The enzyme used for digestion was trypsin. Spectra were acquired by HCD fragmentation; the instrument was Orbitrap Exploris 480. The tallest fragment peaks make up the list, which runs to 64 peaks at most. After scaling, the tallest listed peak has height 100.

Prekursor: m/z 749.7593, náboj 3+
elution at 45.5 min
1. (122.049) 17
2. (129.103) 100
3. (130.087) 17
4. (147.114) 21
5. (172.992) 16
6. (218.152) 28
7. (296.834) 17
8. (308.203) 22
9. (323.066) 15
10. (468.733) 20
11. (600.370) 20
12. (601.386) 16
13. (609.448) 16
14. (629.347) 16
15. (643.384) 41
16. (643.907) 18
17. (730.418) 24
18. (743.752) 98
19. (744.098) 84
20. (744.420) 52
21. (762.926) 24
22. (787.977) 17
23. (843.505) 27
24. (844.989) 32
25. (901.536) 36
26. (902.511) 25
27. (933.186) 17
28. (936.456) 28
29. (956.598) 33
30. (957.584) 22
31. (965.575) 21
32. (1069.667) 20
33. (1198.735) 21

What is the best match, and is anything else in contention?
EGMKLDYVIEILLDRQIAK
Certainty: 99%

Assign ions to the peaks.
y1-H2O 129.103
y1-NH3 130.087
y1 147.114
y2 218.152
y5²⁺ 308.203
b8²⁺ 468.733
y6 730.418
prec-H2O³⁺ 743.752
y7 843.505
y14²⁺ 844.989
y15²⁺ 901.536
b8 936.456
y8 956.598
y16²⁺ 965.575
y9 1069.667
y10 1198.735

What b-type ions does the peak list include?
b8.

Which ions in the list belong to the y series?
y1, y2, y5, y6, y7, y8, y9, y10, y14, y15 and y16.